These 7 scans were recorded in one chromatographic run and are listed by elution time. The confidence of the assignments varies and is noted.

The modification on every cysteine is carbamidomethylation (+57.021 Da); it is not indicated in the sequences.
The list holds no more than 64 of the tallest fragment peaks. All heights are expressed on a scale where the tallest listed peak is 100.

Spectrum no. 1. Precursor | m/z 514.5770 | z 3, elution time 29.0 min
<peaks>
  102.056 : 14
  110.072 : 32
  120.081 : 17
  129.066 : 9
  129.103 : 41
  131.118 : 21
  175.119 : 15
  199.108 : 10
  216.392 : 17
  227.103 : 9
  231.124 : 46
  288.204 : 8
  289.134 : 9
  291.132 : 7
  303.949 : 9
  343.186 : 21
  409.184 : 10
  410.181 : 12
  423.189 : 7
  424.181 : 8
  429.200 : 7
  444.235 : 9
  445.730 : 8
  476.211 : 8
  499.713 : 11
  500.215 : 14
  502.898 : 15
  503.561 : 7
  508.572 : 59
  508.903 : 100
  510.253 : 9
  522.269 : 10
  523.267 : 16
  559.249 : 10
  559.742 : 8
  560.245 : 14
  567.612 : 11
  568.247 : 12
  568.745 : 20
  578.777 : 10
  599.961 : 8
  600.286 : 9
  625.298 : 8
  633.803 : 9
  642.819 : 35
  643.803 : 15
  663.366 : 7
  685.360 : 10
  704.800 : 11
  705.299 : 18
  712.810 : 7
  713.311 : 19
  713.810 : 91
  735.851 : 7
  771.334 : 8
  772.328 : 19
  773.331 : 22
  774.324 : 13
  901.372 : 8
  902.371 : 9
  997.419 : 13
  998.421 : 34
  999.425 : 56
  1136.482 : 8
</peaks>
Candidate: QQEHEMERDAIR
Conf.: 90%
Share of listed intensity explained: 23%; Protein's organism: Mus musculus; Measured neutral mass: 1540.709 Da
Marked peaks:
<peaks>
  102.056 : 14 (Imm-E)
  110.072 : 32 (Imm-H)
  120.081 : 17 (unknown)
  129.066 : 9 (unknown)
  129.103 : 41 (unknown)
  131.118 : 21 (unknown)
  175.119 : 15 (y(1))
  199.108 : 10 (unknown)
  216.392 : 17 (unknown)
  227.103 : 9 (unknown)
  231.124 : 46 (unknown)
  288.204 : 8 (y(2))
  289.134 : 9 (unknown)
  291.132 : 7 (unknown)
  303.949 : 9 (unknown)
  343.186 : 21 (unknown)
  409.184 : 10 (unknown)
  410.181 : 12 (unknown)
  423.189 : 7 (unknown)
  424.181 : 8 (unknown)
  429.200 : 7 (unknown)
  444.235 : 9 (unknown)
  445.730 : 8 (y(7)++)
  476.211 : 8 (unknown)
  499.713 : 11 (unknown)
  500.215 : 14 (unknown)
  502.898 : 15 (unknown)
  503.561 : 7 (unknown)
  508.572 : 59 (p-H2O+++)
  508.903 : 100 (p-NH3+++)
  510.253 : 9 (y(8)++)
  522.269 : 10 (unknown)
  523.267 : 16 (unknown)
  559.249 : 10 (unknown)
  559.742 : 8 (unknown)
  560.245 : 14 (unknown)
  567.612 : 11 (unknown)
  568.247 : 12 (unknown)
  568.745 : 20 (unknown)
  578.777 : 10 (y(9)++)
  599.961 : 8 (unknown)
  600.286 : 9 (unknown)
  625.298 : 8 (unknown)
  633.803 : 9 (unknown)
  642.819 : 35 (unknown)
  643.803 : 15 (unknown)
  663.366 : 7 (unknown)
  685.360 : 10 (unknown)
  704.800 : 11 (unknown)
  705.299 : 18 (unknown)
  712.810 : 7 (unknown)
  713.311 : 19 (unknown)
  713.810 : 91 (unknown)
  735.851 : 7 (unknown)
  771.334 : 8 (unknown)
  772.328 : 19 (unknown)
  773.331 : 22 (unknown)
  774.324 : 13 (unknown)
  901.372 : 8 (unknown)
  902.371 : 9 (unknown)
  997.419 : 13 (unknown)
  998.421 : 34 (unknown)
  999.425 : 56 (unknown)
  1136.482 : 8 (unknown)
</peaks>

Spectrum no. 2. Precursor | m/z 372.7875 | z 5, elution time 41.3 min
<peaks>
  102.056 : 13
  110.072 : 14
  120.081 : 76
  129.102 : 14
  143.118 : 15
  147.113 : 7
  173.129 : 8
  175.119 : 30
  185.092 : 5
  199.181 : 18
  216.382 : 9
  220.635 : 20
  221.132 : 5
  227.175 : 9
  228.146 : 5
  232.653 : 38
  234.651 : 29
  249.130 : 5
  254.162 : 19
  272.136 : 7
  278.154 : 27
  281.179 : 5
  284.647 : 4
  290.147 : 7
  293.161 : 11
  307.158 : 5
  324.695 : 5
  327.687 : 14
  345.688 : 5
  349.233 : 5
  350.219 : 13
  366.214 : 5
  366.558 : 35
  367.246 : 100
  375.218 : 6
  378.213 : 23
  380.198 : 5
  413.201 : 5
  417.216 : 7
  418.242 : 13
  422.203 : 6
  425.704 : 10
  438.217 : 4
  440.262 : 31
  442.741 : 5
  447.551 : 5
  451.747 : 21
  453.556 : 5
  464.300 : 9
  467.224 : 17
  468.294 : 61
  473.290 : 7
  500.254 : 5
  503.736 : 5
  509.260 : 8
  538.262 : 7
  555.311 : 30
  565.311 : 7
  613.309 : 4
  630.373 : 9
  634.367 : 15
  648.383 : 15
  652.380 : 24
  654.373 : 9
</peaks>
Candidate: KHEAFETDFTVHKDR
Conf.: 99%
Share of listed intensity explained: 30%; Protein's organism: Mus musculus; Measured neutral mass: 1858.901 Da
Marked peaks:
<peaks>
  102.056 : 13 (Imm-E)
  110.072 : 14 (Imm-H)
  120.081 : 76 (Imm-F)
  129.102 : 14 (unknown)
  143.118 : 15 (unknown)
  147.113 : 7 (unknown)
  173.129 : 8 (unknown)
  175.119 : 30 (y(1))
  185.092 : 5 (unknown)
  199.181 : 18 (unknown)
  216.382 : 9 (unknown)
  220.635 : 20 (unknown)
  221.132 : 5 (unknown)
  227.175 : 9 (unknown)
  228.146 : 5 (unknown)
  232.653 : 38 (unknown)
  234.651 : 29 (unknown)
  249.130 : 5 (unknown)
  254.162 : 19 (unknown)
  272.136 : 7 (y(2)-H2O)
  278.154 : 27 (y(4)++)
  281.179 : 5 (unknown)
  284.647 : 4 (unknown)
  290.147 : 7 (y(2))
  293.161 : 11 (unknown)
  307.158 : 5 (b(5)++)
  324.695 : 5 (unknown)
  327.687 : 14 (y(5)++)
  345.688 : 5 (unknown)
  349.233 : 5 (unknown)
  350.219 : 13 (unknown)
  366.214 : 5 (unknown)
  366.558 : 35 (unknown)
  367.246 : 100 (unknown)
  375.218 : 6 (unknown)
  378.213 : 23 (y(6)++)
  380.198 : 5 (unknown)
  413.201 : 5 (b(7)-H2O++)
  417.216 : 7 (unknown)
  418.242 : 13 (y(3))
  422.203 : 6 (b(7)++)
  425.704 : 10 (unknown)
  438.217 : 4 (unknown)
  440.262 : 31 (unknown)
  442.741 : 5 (y(7)-H2O++)
  447.551 : 5 (unknown)
  451.747 : 21 (y(7)++)
  453.556 : 5 (unknown)
  464.300 : 9 (unknown)
  467.224 : 17 (unknown)
  468.294 : 61 (unknown)
  473.290 : 7 (unknown)
  500.254 : 5 (y(8)-H2O++)
  503.736 : 5 (unknown)
  509.260 : 8 (y(8)++)
  538.262 : 7 (unknown)
  555.311 : 30 (unknown)
  565.311 : 7 (unknown)
  613.309 : 4 (b(5))
  630.373 : 9 (unknown)
  634.367 : 15 (unknown)
  648.383 : 15 (unknown)
  652.380 : 24 (unknown)
  654.373 : 9 (y(5))
</peaks>

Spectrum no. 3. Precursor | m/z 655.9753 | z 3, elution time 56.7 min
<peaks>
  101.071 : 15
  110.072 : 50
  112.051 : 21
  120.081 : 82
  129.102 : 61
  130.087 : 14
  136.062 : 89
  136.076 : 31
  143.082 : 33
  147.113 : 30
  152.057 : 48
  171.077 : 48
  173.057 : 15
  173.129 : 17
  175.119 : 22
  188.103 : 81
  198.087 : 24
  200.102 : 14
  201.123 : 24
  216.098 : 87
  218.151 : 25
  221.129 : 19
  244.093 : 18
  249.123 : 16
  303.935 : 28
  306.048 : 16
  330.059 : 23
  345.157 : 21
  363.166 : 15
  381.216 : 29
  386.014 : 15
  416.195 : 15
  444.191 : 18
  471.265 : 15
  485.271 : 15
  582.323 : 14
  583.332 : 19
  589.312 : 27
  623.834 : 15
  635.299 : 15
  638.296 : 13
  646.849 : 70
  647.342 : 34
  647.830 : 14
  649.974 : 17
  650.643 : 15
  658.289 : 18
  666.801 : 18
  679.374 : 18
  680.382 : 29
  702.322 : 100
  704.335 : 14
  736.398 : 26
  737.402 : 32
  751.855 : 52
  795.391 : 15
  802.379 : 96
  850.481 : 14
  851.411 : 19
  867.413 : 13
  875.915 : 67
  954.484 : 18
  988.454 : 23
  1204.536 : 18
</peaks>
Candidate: NTFTVAQSEHFDAHYAK
Conf.: 99%
Share of listed intensity explained: 58%; Measured neutral mass: 1964.904 Da
Marked peaks:
<peaks>
  101.071 : 15 (Imm-Q)
  110.072 : 50 (Imm-H)
  112.051 : 21 (unknown)
  120.081 : 82 (Imm-F)
  129.102 : 61 (y(1)-H2O)
  130.087 : 14 (y(1)-NH3)
  136.062 : 89 (unknown)
  136.076 : 31 (Imm-Y)
  143.082 : 33 (unknown)
  147.113 : 30 (y(1))
  152.057 : 48 (unknown)
  171.077 : 48 (unknown)
  173.057 : 15 (unknown)
  173.129 : 17 (unknown)
  175.119 : 22 (unknown)
  188.103 : 81 (a(2))
  198.087 : 24 (b(2)-H2O)
  200.102 : 14 (internal-AQ)
  201.123 : 24 (y(2)-NH3)
  216.098 : 87 (b(2))
  218.151 : 25 (y(2))
  221.129 : 19 (internal-TF-CO)
  244.093 : 18 (unknown)
  249.123 : 16 (internal-TF)
  303.935 : 28 (unknown)
  306.048 : 16 (unknown)
  330.059 : 23 (unknown)
  345.157 : 21 (b(3)-H2O)
  363.166 : 15 (b(3))
  381.216 : 29 (y(3))
  386.014 : 15 (unknown)
  416.195 : 15 (unknown)
  444.191 : 18 (unknown)
  471.265 : 15 (unknown)
  485.271 : 15 (unknown)
  582.323 : 14 (unknown)
  583.332 : 19 (unknown)
  589.312 : 27 (y(5))
  623.834 : 15 (unknown)
  635.299 : 15 (unknown)
  638.296 : 13 (unknown)
  646.849 : 70 (unknown)
  647.342 : 34 (unknown)
  647.830 : 14 (unknown)
  649.974 : 17 (p-H2O+++)
  650.643 : 15 (unknown)
  658.289 : 18 (y(11)-NH3++)
  666.801 : 18 (y(11)++)
  679.374 : 18 (unknown)
  680.382 : 29 (unknown)
  702.322 : 100 (y(12)++)
  704.335 : 14 (y(6))
  736.398 : 26 (unknown)
  737.402 : 32 (unknown)
  751.855 : 52 (y(13)++)
  795.391 : 15 (unknown)
  802.379 : 96 (y(14)++)
  850.481 : 14 (unknown)
  851.411 : 19 (y(7))
  867.413 : 13 (y(15)-NH3++)
  875.915 : 67 (y(15)++)
  954.484 : 18 (unknown)
  988.454 : 23 (y(8))
  1204.536 : 18 (y(10))
</peaks>

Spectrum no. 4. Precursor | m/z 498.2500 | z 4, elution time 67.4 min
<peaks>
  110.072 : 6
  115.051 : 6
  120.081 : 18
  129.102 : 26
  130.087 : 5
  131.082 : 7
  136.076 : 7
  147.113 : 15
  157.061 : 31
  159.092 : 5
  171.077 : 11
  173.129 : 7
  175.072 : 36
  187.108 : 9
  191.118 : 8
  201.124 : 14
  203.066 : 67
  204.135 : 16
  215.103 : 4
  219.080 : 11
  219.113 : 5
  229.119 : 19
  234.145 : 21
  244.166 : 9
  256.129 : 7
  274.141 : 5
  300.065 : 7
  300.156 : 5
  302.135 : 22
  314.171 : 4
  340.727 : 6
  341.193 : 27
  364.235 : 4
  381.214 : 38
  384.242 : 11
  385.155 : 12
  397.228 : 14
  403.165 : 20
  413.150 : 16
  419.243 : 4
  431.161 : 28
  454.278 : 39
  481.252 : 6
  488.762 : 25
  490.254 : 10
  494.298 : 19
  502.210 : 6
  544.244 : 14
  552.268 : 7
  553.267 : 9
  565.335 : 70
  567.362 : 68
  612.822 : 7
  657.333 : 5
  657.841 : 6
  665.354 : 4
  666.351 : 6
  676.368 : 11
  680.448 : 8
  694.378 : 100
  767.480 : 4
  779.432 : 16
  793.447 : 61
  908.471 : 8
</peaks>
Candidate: DMYKVEPLAFHGTPEQK
Conf.: 60%
Other contenders: DIVEETRELSPEQSTAGK at M+1 - 5%
More than one peptide fits the precursor and some of the fragments.
Measured neutral mass: 1988.971 Da
Marked peaks for the first candidate:
<peaks>
  110.072 : 6 (Imm-H)
  115.051 : 6 (unknown)
  120.081 : 18 (Imm-F)
  129.102 : 26 (y(1)-H2O)
  130.087 : 5 (y(1)-NH3)
  131.082 : 7 (unknown)
  136.076 : 7 (Imm-Y)
  147.113 : 15 (y(1))
  157.061 : 31 (unknown)
  159.092 : 5 (unknown)
  171.077 : 11 (unknown)
  173.129 : 7 (unknown)
  175.072 : 36 (unknown)
  187.108 : 9 (unknown)
  191.118 : 8 (unknown)
  201.124 : 14 (unknown)
  203.066 : 67 (unknown)
  204.135 : 16 (unknown)
  215.103 : 4 (unknown)
  219.080 : 11 (a(2))
  219.113 : 5 (unknown)
  229.119 : 19 (unknown)
  234.145 : 21 (unknown)
  244.166 : 9 (unknown)
  256.129 : 7 (unknown)
  274.141 : 5 (unknown)
  300.065 : 7 (unknown)
  300.156 : 5 (unknown)
  302.135 : 22 (unknown)
  314.171 : 4 (unknown)
  340.727 : 6 (unknown)
  341.193 : 27 (unknown)
  364.235 : 4 (unknown)
  381.214 : 38 (unknown)
  384.242 : 11 (unknown)
  385.155 : 12 (unknown)
  397.228 : 14 (unknown)
  403.165 : 20 (unknown)
  413.150 : 16 (unknown)
  419.243 : 4 (unknown)
  431.161 : 28 (unknown)
  454.278 : 39 (unknown)
  481.252 : 6 (unknown)
  488.762 : 25 (unknown)
  490.254 : 10 (unknown)
  494.298 : 19 (unknown)
  502.210 : 6 (unknown)
  544.244 : 14 (unknown)
  552.268 : 7 (unknown)
  553.267 : 9 (unknown)
  565.335 : 70 (unknown)
  567.362 : 68 (unknown)
  612.822 : 7 (y(11)++)
  657.333 : 5 (b(11)-H2O++)
  657.841 : 6 (unknown)
  665.354 : 4 (unknown)
  666.351 : 6 (unknown)
  676.368 : 11 (unknown)
  680.448 : 8 (unknown)
  694.378 : 100 (unknown)
  767.480 : 4 (unknown)
  779.432 : 16 (unknown)
  793.447 : 61 (unknown)
  908.471 : 8 (unknown)
</peaks>
Further peaks fit a co-eluting peptide: SDVEAIFSK (2+, m/z 498.26): b(2) 203.066, y(2) 234.145, b(3) 302.135, y(3) 381.214, y(4) 494.298, y(5) 565.335, y(6) 694.378, y(7) 793.447, y(8) 908.471

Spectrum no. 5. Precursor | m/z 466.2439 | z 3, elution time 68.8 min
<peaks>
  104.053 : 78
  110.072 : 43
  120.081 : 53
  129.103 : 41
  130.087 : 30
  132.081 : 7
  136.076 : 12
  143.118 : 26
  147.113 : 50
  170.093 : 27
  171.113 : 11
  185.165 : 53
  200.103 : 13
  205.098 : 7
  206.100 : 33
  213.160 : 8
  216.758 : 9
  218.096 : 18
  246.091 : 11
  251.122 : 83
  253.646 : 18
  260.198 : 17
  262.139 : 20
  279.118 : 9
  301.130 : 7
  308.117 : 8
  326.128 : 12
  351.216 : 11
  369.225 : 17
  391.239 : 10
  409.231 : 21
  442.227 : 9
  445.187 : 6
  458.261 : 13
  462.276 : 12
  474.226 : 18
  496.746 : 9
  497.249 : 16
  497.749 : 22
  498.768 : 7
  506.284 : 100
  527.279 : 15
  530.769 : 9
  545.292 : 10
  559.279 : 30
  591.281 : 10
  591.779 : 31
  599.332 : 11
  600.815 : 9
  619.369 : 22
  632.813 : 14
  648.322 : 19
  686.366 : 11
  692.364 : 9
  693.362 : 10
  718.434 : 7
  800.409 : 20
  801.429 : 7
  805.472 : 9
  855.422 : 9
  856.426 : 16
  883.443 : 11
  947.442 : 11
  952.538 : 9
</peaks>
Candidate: NMAQFSVLPPRH
Conf.: 99%
Share of listed intensity explained: 32%; Protein's organism: Mus musculus; Measured neutral mass: 1395.710 Da
Marked peaks:
<peaks>
  104.053 : 78 (Imm-M)
  110.072 : 43 (Imm-H)
  120.081 : 53 (Imm-F)
  129.103 : 41 (unknown)
  130.087 : 30 (unknown)
  132.081 : 7 (unknown)
  136.076 : 12 (unknown)
  143.118 : 26 (unknown)
  147.113 : 50 (unknown)
  170.093 : 27 (unknown)
  171.113 : 11 (unknown)
  185.165 : 53 (unknown)
  200.103 : 13 (unknown)
  205.098 : 7 (unknown)
  206.100 : 33 (unknown)
  213.160 : 8 (unknown)
  216.758 : 9 (unknown)
  218.096 : 18 (a(2))
  246.091 : 11 (b(2))
  251.122 : 83 (unknown)
  253.646 : 18 (y(4)++)
  260.198 : 17 (unknown)
  262.139 : 20 (unknown)
  279.118 : 9 (unknown)
  301.130 : 7 (unknown)
  308.117 : 8 (unknown)
  326.128 : 12 (unknown)
  351.216 : 11 (internal-PPR)
  369.225 : 17 (unknown)
  391.239 : 10 (unknown)
  409.231 : 21 (y(3))
  442.227 : 9 (unknown)
  445.187 : 6 (b(4))
  458.261 : 13 (unknown)
  462.276 : 12 (unknown)
  474.226 : 18 (unknown)
  496.746 : 9 (unknown)
  497.249 : 16 (unknown)
  497.749 : 22 (unknown)
  498.768 : 7 (unknown)
  506.284 : 100 (y(4))
  527.279 : 15 (unknown)
  530.769 : 9 (unknown)
  545.292 : 10 (unknown)
  559.279 : 30 (unknown)
  591.281 : 10 (unknown)
  591.779 : 31 (unknown)
  599.332 : 11 (unknown)
  600.815 : 9 (unknown)
  619.369 : 22 (y(5))
  632.813 : 14 (unknown)
  648.322 : 19 (unknown)
  686.366 : 11 (unknown)
  692.364 : 9 (unknown)
  693.362 : 10 (unknown)
  718.434 : 7 (y(6))
  800.409 : 20 (unknown)
  801.429 : 7 (unknown)
  805.472 : 9 (y(7))
  855.422 : 9 (unknown)
  856.426 : 16 (unknown)
  883.443 : 11 (unknown)
  947.442 : 11 (unknown)
  952.538 : 9 (y(8))
</peaks>
Further peaks fit a co-eluting peptide: MFGLM(+15.99)NSHAMLK (3+, m/z 465.89): y(1) 147.113, y(2) 260.198, b(2) 279.118, y(3) 391.239, y(4) 462.276, y(5) 599.332, y(6) 686.366, y(7) 800.409, y(8) 947.442

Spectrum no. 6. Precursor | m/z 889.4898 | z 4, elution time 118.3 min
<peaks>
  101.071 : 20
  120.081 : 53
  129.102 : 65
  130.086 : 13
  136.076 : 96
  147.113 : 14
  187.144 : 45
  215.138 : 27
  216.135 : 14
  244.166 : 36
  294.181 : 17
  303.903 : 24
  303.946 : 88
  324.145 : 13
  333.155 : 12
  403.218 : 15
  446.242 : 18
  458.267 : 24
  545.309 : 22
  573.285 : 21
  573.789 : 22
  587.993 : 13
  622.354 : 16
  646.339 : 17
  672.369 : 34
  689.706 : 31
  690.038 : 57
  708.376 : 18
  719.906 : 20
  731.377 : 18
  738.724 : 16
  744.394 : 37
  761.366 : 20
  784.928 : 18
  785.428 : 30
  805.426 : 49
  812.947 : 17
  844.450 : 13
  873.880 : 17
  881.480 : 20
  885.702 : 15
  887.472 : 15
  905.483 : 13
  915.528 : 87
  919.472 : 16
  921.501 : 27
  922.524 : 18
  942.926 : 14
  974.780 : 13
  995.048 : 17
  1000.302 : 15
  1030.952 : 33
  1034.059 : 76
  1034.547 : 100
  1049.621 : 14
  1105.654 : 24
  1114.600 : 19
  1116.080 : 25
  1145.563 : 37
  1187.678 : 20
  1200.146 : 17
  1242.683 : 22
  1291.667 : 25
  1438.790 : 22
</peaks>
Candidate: TLTDLKLDYLDLYLIHWPQGLQPGKELFPK
Conf.: 90%
Share of listed intensity explained: 38%; Protein's organism: Mus musculus; Measured neutral mass: 3553.930 Da
Marked peaks:
<peaks>
  101.071 : 20 (Imm-Q)
  120.081 : 53 (Imm-F)
  129.102 : 65 (y(1)-H2O)
  130.086 : 13 (y(1)-NH3)
  136.076 : 96 (Imm-Y)
  147.113 : 14 (y(1))
  187.144 : 45 (a(2))
  215.138 : 27 (b(2))
  216.135 : 14 (unknown)
  244.166 : 36 (y(2))
  294.181 : 17 (unknown)
  303.903 : 24 (unknown)
  303.946 : 88 (unknown)
  324.145 : 13 (unknown)
  333.155 : 12 (unknown)
  403.218 : 15 (unknown)
  446.242 : 18 (unknown)
  458.267 : 24 (y(8)++)
  545.309 : 22 (unknown)
  573.285 : 21 (unknown)
  573.789 : 22 (unknown)
  587.993 : 13 (y(15)+++)
  622.354 : 16 (unknown)
  646.339 : 17 (b(11)++)
  672.369 : 34 (internal-PGKELF)
  689.706 : 31 (unknown)
  690.038 : 57 (unknown)
  708.376 : 18 (unknown)
  719.906 : 20 (y(13)++)
  731.377 : 18 (unknown)
  738.724 : 16 (b(18)+++)
  744.394 : 37 (unknown)
  761.366 : 20 (unknown)
  784.928 : 18 (unknown)
  785.428 : 30 (unknown)
  805.426 : 49 (unknown)
  812.947 : 17 (y(14)++)
  844.450 : 13 (unknown)
  873.880 : 17 (unknown)
  881.480 : 20 (y(15)++)
  885.702 : 15 (unknown)
  887.472 : 15 (unknown)
  905.483 : 13 (unknown)
  915.528 : 87 (y(8))
  919.472 : 16 (unknown)
  921.501 : 27 (unknown)
  922.524 : 18 (unknown)
  942.926 : 14 (unknown)
  974.780 : 13 (unknown)
  995.048 : 17 (unknown)
  1000.302 : 15 (unknown)
  1030.952 : 33 (unknown)
  1034.059 : 76 (unknown)
  1034.547 : 100 (unknown)
  1049.621 : 14 (unknown)
  1105.654 : 24 (unknown)
  1114.600 : 19 (unknown)
  1116.080 : 25 (unknown)
  1145.563 : 37 (unknown)
  1187.678 : 20 (unknown)
  1200.146 : 17 (b(20)++)
  1242.683 : 22 (unknown)
  1291.667 : 25 (b(11))
  1438.790 : 22 (y(13))
</peaks>

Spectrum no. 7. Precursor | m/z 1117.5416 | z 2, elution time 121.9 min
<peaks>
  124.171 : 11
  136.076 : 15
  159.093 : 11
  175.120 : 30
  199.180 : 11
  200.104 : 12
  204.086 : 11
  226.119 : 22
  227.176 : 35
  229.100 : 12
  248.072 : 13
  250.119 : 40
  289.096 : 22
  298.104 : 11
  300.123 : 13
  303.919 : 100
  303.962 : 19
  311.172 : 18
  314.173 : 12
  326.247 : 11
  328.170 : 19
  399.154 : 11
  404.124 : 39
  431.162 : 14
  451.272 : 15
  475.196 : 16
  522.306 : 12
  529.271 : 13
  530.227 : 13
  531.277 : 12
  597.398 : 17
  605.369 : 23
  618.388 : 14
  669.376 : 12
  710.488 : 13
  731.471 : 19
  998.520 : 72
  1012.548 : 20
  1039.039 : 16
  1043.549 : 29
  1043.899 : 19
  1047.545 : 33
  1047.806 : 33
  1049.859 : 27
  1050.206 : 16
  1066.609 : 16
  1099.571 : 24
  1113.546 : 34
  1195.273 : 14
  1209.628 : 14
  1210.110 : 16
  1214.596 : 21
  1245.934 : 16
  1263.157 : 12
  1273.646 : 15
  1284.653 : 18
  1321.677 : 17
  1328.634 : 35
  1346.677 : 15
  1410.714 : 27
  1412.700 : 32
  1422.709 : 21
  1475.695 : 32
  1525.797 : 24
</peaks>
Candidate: LLVSCWFNTDPTMFAYLR
Conf.: 99%
Share of listed intensity explained: 25%; Protein's organism: Mus musculus; Measured neutral mass: 2233.069 Da
Marked peaks:
<peaks>
  124.171 : 11 (unknown)
  136.076 : 15 (Imm-Y)
  159.093 : 11 (Imm-W)
  175.120 : 30 (y(1))
  199.180 : 11 (a(2))
  200.104 : 12 (unknown)
  204.086 : 11 (unknown)
  226.119 : 22 (unknown)
  227.176 : 35 (b(2))
  229.100 : 12 (unknown)
  248.072 : 13 (unknown)
  250.119 : 40 (unknown)
  289.096 : 22 (unknown)
  298.104 : 11 (unknown)
  300.123 : 13 (unknown)
  303.919 : 100 (unknown)
  303.962 : 19 (unknown)
  311.172 : 18 (unknown)
  314.173 : 12 (unknown)
  326.247 : 11 (b(3))
  328.170 : 19 (unknown)
  399.154 : 11 (unknown)
  404.124 : 39 (unknown)
  431.162 : 14 (unknown)
  451.272 : 15 (y(3))
  475.196 : 16 (unknown)
  522.306 : 12 (y(4))
  529.271 : 13 (unknown)
  530.227 : 13 (unknown)
  531.277 : 12 (unknown)
  597.398 : 17 (unknown)
  605.369 : 23 (unknown)
  618.388 : 14 (unknown)
  669.376 : 12 (y(5))
  710.488 : 13 (unknown)
  731.471 : 19 (unknown)
  998.520 : 72 (y(8))
  1012.548 : 20 (unknown)
  1039.039 : 16 (unknown)
  1043.549 : 29 (unknown)
  1043.899 : 19 (unknown)
  1047.545 : 33 (unknown)
  1047.806 : 33 (unknown)
  1049.859 : 27 (unknown)
  1050.206 : 16 (unknown)
  1066.609 : 16 (unknown)
  1099.571 : 24 (unknown)
  1113.546 : 34 (y(9))
  1195.273 : 14 (unknown)
  1209.628 : 14 (unknown)
  1210.110 : 16 (unknown)
  1214.596 : 21 (y(10))
  1245.934 : 16 (unknown)
  1263.157 : 12 (unknown)
  1273.646 : 15 (unknown)
  1284.653 : 18 (unknown)
  1321.677 : 17 (unknown)
  1328.634 : 35 (y(11))
  1346.677 : 15 (unknown)
  1410.714 : 27 (unknown)
  1412.700 : 32 (unknown)
  1422.709 : 21 (unknown)
  1475.695 : 32 (y(12))
  1525.797 : 24 (unknown)
</peaks>
Further peaks fit a co-eluting peptide: SILLGLLLGAGQSPQPDSSLIR (2+, m/z 1118.14): b(6) 597.398, b(7) 710.488, y(9) 1012.548, y(12) 1284.653, y(15) 1525.797

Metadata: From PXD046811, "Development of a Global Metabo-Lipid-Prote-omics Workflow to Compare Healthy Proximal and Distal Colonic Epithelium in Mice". Species: Mus musculus. MTBE/MeOH/NH4Cl extraction; protein pellet lysed in urea, reduced, alkylated, trypsin digested, C18 desalted; nanoLC Q Exactive HF-X, DDA, positive mode. The sample: genotype: wild type; health: healthy. Proteolysis: trypsin. Instrument: Q Exactive HF-X; fragmentation: HCD.